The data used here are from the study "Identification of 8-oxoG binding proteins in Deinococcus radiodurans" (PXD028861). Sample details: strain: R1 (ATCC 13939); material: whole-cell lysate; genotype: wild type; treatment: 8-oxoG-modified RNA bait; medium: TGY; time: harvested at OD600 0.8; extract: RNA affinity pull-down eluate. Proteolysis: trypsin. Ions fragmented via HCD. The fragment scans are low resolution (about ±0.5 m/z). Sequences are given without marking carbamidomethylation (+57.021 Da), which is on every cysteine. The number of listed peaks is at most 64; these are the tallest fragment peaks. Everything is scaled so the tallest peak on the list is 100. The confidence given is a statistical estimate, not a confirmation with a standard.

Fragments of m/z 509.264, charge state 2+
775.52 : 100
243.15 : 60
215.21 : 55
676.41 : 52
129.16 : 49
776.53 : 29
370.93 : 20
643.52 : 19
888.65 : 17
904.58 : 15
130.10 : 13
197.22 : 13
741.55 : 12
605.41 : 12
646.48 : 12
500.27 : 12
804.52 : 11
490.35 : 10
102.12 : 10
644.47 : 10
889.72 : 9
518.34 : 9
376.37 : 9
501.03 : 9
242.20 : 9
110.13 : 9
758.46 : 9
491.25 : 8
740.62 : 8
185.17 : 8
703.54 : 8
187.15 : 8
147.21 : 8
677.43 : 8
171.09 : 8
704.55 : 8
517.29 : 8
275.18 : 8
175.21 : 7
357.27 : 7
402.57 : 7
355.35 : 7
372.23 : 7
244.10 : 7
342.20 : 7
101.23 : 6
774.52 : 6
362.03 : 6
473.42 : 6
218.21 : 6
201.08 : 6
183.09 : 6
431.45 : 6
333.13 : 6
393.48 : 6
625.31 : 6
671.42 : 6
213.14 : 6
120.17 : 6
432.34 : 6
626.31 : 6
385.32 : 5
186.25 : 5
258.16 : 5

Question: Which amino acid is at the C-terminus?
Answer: Arginine, i.e. R.

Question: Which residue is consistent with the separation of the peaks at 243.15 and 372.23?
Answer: That is a gap of 129.08, so it matches glutamate (E) (residue mass 129.04).

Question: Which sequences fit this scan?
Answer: EIEELTQR
Estimated confidence: 95%

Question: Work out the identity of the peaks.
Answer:
* 102.12 = a1
* 175.21 = y1
* 215.21 = a2
* 243.15 = b2
* 372.23 = b3
* 473.42 = a4
* 500.27 = precursor-H2O²⁺
* 517.29 = y4
* 646.48 = y5
* 758.46 = y6-NH3
* 775.52 = y6
* 776.53 = y6 isotope
* 888.65 = y7
* 889.72 = y7 isotope

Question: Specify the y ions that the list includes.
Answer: y1, y4, y5, y6 and y7.

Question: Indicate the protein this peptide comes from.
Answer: Heat shock protein, HSP20 family (DR_1114, Q9RVB5), residues 26 to 33.

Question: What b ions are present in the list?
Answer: b2 and b3.

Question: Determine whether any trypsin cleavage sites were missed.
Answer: It has none.